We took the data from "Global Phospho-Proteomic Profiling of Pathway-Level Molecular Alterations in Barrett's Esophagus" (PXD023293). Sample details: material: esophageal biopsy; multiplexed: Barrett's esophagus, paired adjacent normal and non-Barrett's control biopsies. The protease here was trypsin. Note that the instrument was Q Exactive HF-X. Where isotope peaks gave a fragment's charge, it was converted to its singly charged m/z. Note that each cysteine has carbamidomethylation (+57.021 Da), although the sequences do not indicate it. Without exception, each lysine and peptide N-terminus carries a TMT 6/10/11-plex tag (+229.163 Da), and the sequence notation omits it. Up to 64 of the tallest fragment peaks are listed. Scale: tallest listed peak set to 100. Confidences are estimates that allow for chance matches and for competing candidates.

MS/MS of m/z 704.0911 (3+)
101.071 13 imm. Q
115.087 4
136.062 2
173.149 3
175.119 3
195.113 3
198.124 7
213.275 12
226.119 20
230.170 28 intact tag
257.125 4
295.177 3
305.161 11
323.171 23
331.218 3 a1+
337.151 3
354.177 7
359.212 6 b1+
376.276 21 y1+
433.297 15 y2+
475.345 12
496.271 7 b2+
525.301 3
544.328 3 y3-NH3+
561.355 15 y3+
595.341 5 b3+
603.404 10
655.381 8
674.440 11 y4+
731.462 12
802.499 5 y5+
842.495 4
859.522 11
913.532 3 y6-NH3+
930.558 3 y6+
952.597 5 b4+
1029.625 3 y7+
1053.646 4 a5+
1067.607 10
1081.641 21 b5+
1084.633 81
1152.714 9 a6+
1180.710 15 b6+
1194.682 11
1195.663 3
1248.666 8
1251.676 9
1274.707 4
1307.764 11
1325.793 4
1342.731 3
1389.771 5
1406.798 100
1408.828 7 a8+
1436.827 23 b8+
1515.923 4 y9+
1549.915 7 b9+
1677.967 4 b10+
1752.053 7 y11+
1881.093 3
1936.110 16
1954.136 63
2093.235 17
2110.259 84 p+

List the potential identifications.
EHVKEVQQLQGK
Certainty: secure